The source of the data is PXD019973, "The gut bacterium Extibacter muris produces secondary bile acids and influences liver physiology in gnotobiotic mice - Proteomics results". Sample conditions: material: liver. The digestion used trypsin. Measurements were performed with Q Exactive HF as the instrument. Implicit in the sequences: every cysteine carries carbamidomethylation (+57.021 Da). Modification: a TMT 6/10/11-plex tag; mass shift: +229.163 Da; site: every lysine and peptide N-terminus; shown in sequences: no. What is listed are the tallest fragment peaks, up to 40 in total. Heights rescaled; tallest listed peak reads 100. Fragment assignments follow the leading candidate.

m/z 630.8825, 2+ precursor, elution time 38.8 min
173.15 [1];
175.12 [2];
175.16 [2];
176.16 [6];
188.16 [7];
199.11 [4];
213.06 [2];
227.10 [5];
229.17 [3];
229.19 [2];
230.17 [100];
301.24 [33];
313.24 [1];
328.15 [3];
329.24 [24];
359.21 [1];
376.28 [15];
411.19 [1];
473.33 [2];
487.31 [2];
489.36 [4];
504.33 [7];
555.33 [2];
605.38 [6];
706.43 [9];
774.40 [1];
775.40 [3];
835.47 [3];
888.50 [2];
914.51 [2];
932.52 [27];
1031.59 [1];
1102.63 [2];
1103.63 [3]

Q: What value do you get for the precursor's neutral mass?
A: 1259.750 Da, found by subtracting 1.00728 from the m/z and multiplying the difference by 2.

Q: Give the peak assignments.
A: 376.28: y1, 504.33: y2, 605.38: y3, 706.43: y4, 835.47: y5, 932.52: y6, 329.24: b1, 555.33: b3, 487.31: y2-NH3, 914.51: y6-H2O, 301.24: a1, 199.11: int. PE-CO, 227.10: int. PE, 328.15: int. PET, 230.17: intact tag

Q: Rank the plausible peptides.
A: VPETTQK - secure, 99%

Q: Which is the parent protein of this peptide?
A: GTP:AMP phosphotransferase AK3, mitochondrial (Ak3, Q9WTP7), residues 216 to 222.

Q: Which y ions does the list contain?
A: y1, y2, y3, y4, y5 and y6.

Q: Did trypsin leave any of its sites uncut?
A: Missed cleavages: none.